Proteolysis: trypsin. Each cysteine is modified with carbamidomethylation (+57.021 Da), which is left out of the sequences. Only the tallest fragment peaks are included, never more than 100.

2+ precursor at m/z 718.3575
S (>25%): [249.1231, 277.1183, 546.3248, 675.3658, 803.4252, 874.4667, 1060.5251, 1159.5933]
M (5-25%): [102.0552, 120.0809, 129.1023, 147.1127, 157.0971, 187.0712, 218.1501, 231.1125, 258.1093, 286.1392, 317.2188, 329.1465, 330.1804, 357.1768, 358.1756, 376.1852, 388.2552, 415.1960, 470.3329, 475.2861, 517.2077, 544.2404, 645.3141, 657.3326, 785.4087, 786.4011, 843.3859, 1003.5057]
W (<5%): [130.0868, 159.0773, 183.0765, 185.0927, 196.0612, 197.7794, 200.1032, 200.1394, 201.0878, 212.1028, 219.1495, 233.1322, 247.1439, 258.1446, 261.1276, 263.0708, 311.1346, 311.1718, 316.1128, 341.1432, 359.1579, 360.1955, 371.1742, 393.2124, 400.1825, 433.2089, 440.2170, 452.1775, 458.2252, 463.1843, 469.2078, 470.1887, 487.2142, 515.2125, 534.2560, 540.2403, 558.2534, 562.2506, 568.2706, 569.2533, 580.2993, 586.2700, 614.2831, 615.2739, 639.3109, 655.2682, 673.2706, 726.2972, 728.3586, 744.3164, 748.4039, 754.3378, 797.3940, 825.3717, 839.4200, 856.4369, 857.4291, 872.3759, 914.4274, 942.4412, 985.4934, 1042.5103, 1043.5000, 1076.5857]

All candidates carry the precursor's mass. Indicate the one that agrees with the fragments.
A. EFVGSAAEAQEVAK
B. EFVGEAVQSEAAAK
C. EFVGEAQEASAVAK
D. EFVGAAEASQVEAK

C: EFVGEAQEASAVAK. A count of matched b and y ions gives 10 for A, 12 for B, 17 for C and 9 for D.

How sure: confident, 99%
Labelled peaks:
1060.5251 y11
249.1231 a2
277.1183 b2
874.4667 y9
675.3658 y7
803.4252 y8
546.3248 y6
1159.5933 y12
358.1756 b3-H2O
218.1501 y2
187.0712 GE internal
475.2861 y5
786.4011 y8-NH3
1003.5057 y10
258.1093 QE internal
286.1392 VGE internal
120.0809 immonium F
415.1960 b4-H2O
317.2188 y3
147.1127 y1
129.1023 y1-H2O
388.2552 y4
102.0552 a1
544.2404 b5-H2O
157.0971 VG internal
329.1465 EAQ internal
785.4087 y8-H2O
376.1852 b3
357.1768 VGEA internal
1043.5000 y11-NH3
200.1032 AQ internal
1042.5103 y11-H2O
985.4934 y10-H2O
615.2739 b6-H2O
130.0868 y1-NH3
744.3164 b7-NH3
258.1446 SAV internal
857.4291 y9-NH3
201.0878 EA internal
159.0773 AS internal
247.1439 FV internal
872.3759 b8-H2O
200.1394 y2-H2O
219.1495 FV-CO internal
311.1346 EAQ-H2O internal
433.2089 b4
580.2993 y12++
534.2560 a5
393.2124 y8-H2O++
400.1825 AQEA internal
359.1579 EASA internal
562.2506 b5
183.0765 EA-H2O internal